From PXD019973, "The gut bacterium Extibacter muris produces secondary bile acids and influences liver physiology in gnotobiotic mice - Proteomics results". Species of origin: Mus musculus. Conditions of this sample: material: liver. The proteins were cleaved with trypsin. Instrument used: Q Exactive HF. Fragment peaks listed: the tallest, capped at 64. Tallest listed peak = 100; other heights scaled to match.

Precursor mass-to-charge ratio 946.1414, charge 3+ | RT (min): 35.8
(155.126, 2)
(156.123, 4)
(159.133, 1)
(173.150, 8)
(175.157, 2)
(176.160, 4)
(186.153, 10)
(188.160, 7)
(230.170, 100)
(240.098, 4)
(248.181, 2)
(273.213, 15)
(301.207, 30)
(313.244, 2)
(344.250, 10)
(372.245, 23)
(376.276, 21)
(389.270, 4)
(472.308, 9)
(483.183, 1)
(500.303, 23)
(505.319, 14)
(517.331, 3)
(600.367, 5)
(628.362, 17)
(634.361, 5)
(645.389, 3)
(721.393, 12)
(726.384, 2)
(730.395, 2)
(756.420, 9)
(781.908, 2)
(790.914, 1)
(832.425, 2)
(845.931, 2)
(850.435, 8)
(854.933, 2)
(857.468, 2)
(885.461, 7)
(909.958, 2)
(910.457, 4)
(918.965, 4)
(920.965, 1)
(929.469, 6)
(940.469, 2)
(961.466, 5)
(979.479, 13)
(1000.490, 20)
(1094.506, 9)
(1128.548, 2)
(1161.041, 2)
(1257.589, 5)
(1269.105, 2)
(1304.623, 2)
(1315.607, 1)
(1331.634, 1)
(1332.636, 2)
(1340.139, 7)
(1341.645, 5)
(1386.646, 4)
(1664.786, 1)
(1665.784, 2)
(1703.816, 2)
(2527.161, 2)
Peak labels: {"376.276": "y1+", "505.319": "y2+", "634.361": "y3+", "721.393": "y4+", "850.435": "y5+", "979.479": "y6+", "1094.506": "y7+", "726.384": "y8++", "854.933": "y10++", "918.965": "y11++", "301.207": "b1+", "372.245": "b2+", "500.303": "b3+", "628.362": "b4+", "756.420": "b5+", "885.461": "b6+", "1000.490": "b7+", "1128.548": "b8+", "1257.589": "b9+", "929.469": "b12++", "832.425": "y5-H2O+", "961.466": "y6-H2O+", "781.908": "y9-NH3++", "845.931": "y10-H2O++", "909.958": "y11-H2O++", "910.457": "y11-NH3++", "920.965": "b12-NH3++", "273.213": "a1+", "344.250": "a2+", "472.308": "a3+", "600.367": "a4+", "857.468": "a6+", "940.469": "p-NH3+++", "730.395": "int(EQK[+229.1629]D)", "230.170": "cleaved tag"}
Leading candidate: [+229.1629]-AAQQQEDQEQK[+229.1629]DEESEEK[+229.1629] - very high
Monoisotopic mass: 2835.3979 Da
Intensity explained: 81%
Bond coverage: 17 of 17
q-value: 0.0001
Taxon: Mus musculus
Observed mass: 2835.402 Da
Residues the ladder does not order: none